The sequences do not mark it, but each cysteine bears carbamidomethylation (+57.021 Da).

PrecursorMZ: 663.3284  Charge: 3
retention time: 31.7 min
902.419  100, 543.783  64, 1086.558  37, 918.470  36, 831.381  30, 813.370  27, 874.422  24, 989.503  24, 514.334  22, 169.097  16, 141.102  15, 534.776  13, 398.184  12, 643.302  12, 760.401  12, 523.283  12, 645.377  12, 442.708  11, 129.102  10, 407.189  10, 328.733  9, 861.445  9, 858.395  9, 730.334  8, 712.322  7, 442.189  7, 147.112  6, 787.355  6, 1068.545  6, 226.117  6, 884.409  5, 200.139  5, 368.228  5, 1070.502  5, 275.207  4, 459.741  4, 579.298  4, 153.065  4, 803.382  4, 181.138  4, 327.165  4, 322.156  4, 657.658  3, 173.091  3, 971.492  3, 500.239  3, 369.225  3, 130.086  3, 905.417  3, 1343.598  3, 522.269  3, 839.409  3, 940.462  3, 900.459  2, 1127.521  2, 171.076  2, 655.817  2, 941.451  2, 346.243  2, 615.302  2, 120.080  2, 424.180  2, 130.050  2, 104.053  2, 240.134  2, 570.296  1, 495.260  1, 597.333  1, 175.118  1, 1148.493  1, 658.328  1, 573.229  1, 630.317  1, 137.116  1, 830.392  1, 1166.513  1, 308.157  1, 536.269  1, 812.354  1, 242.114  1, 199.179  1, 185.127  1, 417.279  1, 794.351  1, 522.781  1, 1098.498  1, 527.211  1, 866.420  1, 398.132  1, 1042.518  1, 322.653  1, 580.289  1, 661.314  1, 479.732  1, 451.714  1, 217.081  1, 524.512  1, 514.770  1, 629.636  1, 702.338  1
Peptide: [+42.0106]-SEREVSTAPAGTDMPAAKK
Match confidence: firm
Mods: acetylation on the N-terminus; Precursor mass error: -2.4 ppm; Share of listed intensity explained: 84%; Cleavages seen: 15 of 18; Neutral mass: 1986.963 Da; Stretches of unproven order: E2-V5
Assigned peaks:
902.419: b8
543.783: y11^2
1086.558: y11
918.470: y9
831.381: b7
813.370: b7-H2O
874.422: a8
989.503: y10
514.334: y5
169.097: internal AP
141.102: internal AP-CO
534.776: y11-H2O^2
643.302: b5
760.401: y7
645.377: y6
442.708: b8-H2O^2
129.102: y1-H2O
407.189: b7-H2O^2
861.445: y8
730.334: b6
712.322: b6-H2O
442.189: internal PAGTD
147.112: y1
1068.545: y11-H2O
226.117: internal PAG
884.409: b8-H2O
200.139: internal AK
368.228: internal PAAK
1070.502: b10
275.207: y2
459.741: y9^2
579.298: y12^2
803.382: a7
327.165: internal PAGT
322.156: b5^2
657.658: p-NH3^3
173.091: internal TA
971.492: y10-H2O
500.239: b9^2
130.086: y1-NH3
1343.598: b13
900.459: y9-H2O
1127.521: b11
346.243: y3
130.050: b1
104.053: imm(M)
240.134: internal APA
570.296: y12-H2O^2
495.260: y10^2
573.229: internal PAGTDM
417.279: y4
527.211: b4-NH3
1042.518: a10
451.714: b8^2
217.081: internal TD
702.338: a6

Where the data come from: Taxonomy: Homo sapiens. Sample conditions: extract: whole proteome; method: triplex SILAC (light/medium/heavy), basic reversed-phase fractionation, Q Exactive; silac mix: light lenalidomide 1 uM, medium lenalidomide 10 uM, heavy DMSO; fraction: 11. Enzyme used for proteolysis: trypsin. Fragmentation | HCD.